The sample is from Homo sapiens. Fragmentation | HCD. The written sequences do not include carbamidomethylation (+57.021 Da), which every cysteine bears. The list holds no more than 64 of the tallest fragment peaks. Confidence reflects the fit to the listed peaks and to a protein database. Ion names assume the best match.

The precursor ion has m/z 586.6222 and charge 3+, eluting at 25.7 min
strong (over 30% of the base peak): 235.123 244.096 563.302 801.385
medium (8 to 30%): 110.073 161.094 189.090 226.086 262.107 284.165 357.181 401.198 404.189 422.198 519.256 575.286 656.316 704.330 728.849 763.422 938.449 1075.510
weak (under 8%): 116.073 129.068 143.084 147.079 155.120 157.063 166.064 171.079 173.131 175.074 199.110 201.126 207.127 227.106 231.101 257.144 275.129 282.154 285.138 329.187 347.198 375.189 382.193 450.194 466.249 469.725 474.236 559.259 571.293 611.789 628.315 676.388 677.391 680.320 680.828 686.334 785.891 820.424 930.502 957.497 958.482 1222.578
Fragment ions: 231.101 (y_2), 474.236 (y_4), 575.286 (y_5), 704.330 (y_6), 801.385 (y_7), 401.198 (y_7++), 938.449 (y_8), 469.725 (y_8++), 1075.510 (y_9), 1222.578 (y_10), 611.789 (y_10++), 680.320 (y_11++), 728.849 (y_12++), 189.090 (b_2), 820.424 (b_7), 686.334 (b_12++), 171.079 (b_2-H2O), 284.165 (b_3-H2O), 161.094 (a_2), 173.131 (int. SL-CO), 199.110 (int. PE-CO), 201.126 (int. SL), 207.127 (int. PH-CO), 227.106 (int. PE), 235.123 (int. PH), 257.144 (int. HF-CO), 275.129 (int. HH), 285.138 (int. HF), 382.193 (int. PHF), 422.198 (int. HFH), 519.256 (int. PHFH), 559.259 (int. HFHH), 571.293 (int. PETSR), 656.316 (int. PHFHH), 110.073 (imm(H))
ID: TSLPHFHHPETSRPD
Reliability: confident, 99%
Formula: C77H112N24O24 | Error: +9.5 ppm | Explained intensity: 57% | Backbone bonds with an ion: 12 of 14 | Protein: Dematin (DMTN, Q08495) | Organism: Homo sapiens